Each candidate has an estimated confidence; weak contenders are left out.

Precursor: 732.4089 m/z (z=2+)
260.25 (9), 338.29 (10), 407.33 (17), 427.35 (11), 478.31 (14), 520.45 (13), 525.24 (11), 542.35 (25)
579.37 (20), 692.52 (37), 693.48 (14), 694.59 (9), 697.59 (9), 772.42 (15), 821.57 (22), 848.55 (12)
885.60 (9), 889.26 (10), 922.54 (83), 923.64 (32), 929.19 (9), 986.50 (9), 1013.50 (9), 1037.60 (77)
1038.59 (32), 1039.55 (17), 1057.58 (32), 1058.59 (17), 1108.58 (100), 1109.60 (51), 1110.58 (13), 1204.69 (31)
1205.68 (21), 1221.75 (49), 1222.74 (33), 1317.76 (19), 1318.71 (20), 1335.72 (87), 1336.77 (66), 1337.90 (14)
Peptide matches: {"KNLADTELTAFLK": "high, 99%"}
Precursor mass error: +0.1 ppm
Share of listed intensity explained: 89%
Backbone bonds with an ion: 12 of 12
Protein match: 1-phosphatidylinositol 4,5-bisphosphate phosphodiesterase zeta-1 (PLCZ1, Q2VRL0)
Position in protein: 87-99
Species: Gallus gallus
Matched peaks:
* 260.25 = y2
* 338.29 = b3-H2O
* 407.33 = y3
* 427.35 = b4
* 478.31 = y4
* 525.24 = b5-NH3
* 542.35 = b5
* 579.37 = y5
* 692.52 = y6
* 693.48 = y6 isotope
* 772.42 = b7
* 821.57 = y7
* 885.60 = b8
* 922.54 = y8
* 923.64 = y8 isotope
* 986.50 = b9
* 1037.60 = y9
* 1038.59 = y9 isotope
* 1057.58 = b10
* 1058.59 = b10 isotope
* 1108.58 = y10
* 1109.60 = y10 isotope
* 1204.69 = b11
* 1205.68 = b11 isotope
* 1221.75 = y11
* 1222.74 = y11 isotope
* 1317.76 = b12
* 1318.71 = y12-NH3
* 1335.72 = y12
* 1336.77 = y12 isotope

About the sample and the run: This sample is of Gallus gallus origin. The peptides come from proteins digested with trypsin. Data acquired on LTQ Orbitrap Velos. Fragments were measured at unit resolution, so match them within 0.5 m/z.